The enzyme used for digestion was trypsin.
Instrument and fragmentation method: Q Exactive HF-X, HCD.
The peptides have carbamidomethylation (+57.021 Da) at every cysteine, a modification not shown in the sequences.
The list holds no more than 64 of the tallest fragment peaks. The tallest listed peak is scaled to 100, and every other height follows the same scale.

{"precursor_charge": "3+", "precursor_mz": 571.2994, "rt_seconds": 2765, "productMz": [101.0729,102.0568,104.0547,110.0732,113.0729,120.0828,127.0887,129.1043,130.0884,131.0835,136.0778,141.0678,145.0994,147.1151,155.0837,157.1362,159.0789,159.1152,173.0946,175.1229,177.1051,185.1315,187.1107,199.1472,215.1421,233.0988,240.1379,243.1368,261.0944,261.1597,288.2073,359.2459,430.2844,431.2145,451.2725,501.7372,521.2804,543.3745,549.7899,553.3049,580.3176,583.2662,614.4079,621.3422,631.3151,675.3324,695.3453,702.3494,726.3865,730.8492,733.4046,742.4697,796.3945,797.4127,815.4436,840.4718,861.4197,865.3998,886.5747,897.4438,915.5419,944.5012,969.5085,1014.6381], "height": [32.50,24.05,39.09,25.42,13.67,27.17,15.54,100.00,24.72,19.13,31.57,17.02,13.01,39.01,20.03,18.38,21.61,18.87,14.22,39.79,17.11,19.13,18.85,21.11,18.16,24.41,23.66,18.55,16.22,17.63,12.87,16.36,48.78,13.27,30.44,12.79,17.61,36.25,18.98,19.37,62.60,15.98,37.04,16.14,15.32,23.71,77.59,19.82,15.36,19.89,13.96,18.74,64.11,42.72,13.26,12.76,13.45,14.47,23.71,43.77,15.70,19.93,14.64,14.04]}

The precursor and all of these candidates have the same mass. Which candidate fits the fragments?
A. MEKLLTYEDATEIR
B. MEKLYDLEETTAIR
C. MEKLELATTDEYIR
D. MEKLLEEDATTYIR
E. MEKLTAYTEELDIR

C: MEKLELATTDEYIR. b and y ions that find a matching peak: 3 for A, 4 for B, 9 for C, 5 for D and 3 for E.

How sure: confident, 99%
Assigned peaks: [(102.06, "immonium E"), (104.05, "immonium M"), (136.08, "immonium Y"), (175.12, "y1"), (233.10, "a2"), (261.09, "b2"), (288.21, "y2"), (451.27, "y3"), (580.32, "y4"), (631.32, "b5"), (695.35, "y5"), (796.39, "y6"), (815.44, "b7"), (897.44, "y7")]
Further peaks fit a co-eluting peptide: KGLQELNGEQALALAR/3 at m/z 571.00, with y3 359.25, y4 430.28, y6 614.41, y7 742.47, b8 840.47, b9 969.51